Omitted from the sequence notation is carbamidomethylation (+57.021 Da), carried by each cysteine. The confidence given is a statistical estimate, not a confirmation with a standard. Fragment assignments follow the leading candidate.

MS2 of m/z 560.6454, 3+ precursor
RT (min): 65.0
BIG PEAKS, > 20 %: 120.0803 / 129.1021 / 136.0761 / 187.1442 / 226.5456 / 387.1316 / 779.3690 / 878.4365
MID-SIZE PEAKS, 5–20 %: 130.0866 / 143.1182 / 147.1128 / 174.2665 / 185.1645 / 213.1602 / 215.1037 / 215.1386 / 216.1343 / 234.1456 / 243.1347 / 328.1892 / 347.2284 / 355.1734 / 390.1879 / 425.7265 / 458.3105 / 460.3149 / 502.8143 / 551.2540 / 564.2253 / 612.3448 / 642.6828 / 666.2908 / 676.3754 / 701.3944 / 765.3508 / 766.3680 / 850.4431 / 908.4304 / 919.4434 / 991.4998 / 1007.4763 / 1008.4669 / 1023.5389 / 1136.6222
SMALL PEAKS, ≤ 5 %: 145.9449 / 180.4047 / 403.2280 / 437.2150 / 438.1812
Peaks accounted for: 147.1128: y1 +K | 234.1456: y2 +S | 347.2284: y3 +L | 460.3149: y4 +L | 1023.5389: y9 | 1136.6222: y10 +L | 676.3754: y12++ +SK | 215.1386: b2 +TL | 129.1021: y1-H2O | 130.0866: y1-NH3 | 216.1343: y2-H2O | 187.1442: a2 | 328.1892: internal DVL | 136.0761: Imm-Y
Top hit: TLNSKLDAYDVLLSK (confidence 0.99)
Mods: none
Elemental formula: C75H126N18O25
Monoisotopic mass: 1678.9142 Da
Precursor mass error: +0.1 ppm
Backbone bonds with an ion: 8 of 14
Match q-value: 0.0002
Protein: glutathione transferase (FOMPIDRAFT_58726, S8F5Q1)
Location: 143-157
Neutral mass: 1678.914 Da
Order not fixed by the main ion series: T1-L2, S4-K5, D7-V11

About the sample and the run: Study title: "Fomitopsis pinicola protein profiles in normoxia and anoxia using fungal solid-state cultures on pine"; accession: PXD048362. The material is from Fomitopsis pinicola. Cleaved with trypsin. Recorded on Orbitrap Exploris 480.